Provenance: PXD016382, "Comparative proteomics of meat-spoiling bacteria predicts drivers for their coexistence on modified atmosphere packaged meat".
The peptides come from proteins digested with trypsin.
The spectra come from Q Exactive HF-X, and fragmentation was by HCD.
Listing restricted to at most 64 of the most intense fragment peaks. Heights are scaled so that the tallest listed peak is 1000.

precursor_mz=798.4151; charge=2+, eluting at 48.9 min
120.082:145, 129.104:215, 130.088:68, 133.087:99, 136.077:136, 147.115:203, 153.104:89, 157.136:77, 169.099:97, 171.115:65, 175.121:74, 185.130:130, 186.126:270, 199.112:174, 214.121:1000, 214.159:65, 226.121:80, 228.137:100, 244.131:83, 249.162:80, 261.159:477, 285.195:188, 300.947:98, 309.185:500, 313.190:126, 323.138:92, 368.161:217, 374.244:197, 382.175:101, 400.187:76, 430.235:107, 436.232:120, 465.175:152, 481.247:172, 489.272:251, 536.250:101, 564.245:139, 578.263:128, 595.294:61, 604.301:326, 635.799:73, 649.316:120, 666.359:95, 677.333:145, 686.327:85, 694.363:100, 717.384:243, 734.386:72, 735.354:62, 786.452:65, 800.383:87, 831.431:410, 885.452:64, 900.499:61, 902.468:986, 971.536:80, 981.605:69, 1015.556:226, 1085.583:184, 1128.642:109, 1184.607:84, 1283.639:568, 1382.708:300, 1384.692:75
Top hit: GGVVD[-18.0106]GNIANLDDINK - high
PTMs: dehydration on D5 | Elemental formula: C67H110N20O25 | Theoretical neutral mass: 1594.7951 Da | Precursor error: +12.9 ppm | Backbone bonds with an ion: 11 of 15 | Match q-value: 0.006 | Neutral mass: 1594.816 Da | Stretches of unproven order: G1-V3, D5-N7
Peak labels: y1 at 147.12, y2 at 261.16, y3 at 374.24, y4 at 489.27, y5 at 604.30, y6 at 717.38, y7 at 831.43, y8 at 902.47, y9 at 1015.56, y12 at 1283.64, y13 at 1382.71, b3 at 214.12, b4 at 313.19, b8 at 694.36, y1-H2O at 129.10, y1-NH3 at 130.09, y2-NH3 at 244.13, b7-NH3 at 564.25, b8-NH3 at 677.33, a3 at 186.13, a4 at 285.20, int IA-CO at 157.14, int IA at 185.13, int NI at 228.14, int VD[-18.0106]GN at 368.16, int D[-18.0106]GNI at 382.18